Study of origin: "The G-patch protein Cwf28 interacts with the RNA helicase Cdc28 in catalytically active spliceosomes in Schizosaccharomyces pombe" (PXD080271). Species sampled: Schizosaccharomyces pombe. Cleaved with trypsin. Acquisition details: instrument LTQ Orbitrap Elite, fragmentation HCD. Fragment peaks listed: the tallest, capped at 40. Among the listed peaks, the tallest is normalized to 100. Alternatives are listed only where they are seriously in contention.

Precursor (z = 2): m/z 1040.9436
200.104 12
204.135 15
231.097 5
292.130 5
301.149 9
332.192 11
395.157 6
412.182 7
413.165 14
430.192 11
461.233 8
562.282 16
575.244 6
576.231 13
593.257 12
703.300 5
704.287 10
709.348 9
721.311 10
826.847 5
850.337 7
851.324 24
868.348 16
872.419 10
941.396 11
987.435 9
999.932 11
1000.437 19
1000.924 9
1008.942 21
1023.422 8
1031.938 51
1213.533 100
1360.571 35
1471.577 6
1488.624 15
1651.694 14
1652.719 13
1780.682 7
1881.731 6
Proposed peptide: QATEYQM[Oxidation]PEDYFTEQGK, confident, 99%
Monoisotopic mass: 2079.8732 Da
Precursor error: -0.2 ppm
Bond coverage: 13 of 16
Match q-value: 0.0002
Protein match: Pre-mRNA-splicing factor ATP-dependent RNA helicase-like protein cdc28 (cdc28, Q10752)
Location: 298-314
Species: Schizosaccharomyces pombe
Peak assignments:
1213.533,y10
1031.938,precursor-18^2+
1360.571,y11
851.324,b7-17
1008.942,precursor-64^2+
868.348,b7
562.282,y5
1488.624,y12
204.135,y2
1651.694,y13
413.165,b4-17
576.231,b5-17
200.104,b2
593.257,b5
941.396,y15^2+
430.192,b4
332.192,y3
872.419,y7
704.287,b6-17
721.311,b6
301.149,b3
987.435,y8
709.348,y6
461.233,y4
412.182,b4-18
850.337,b7-18
575.244,b5-18
703.300,b6-18
292.130,YQ internal
231.097,TE internal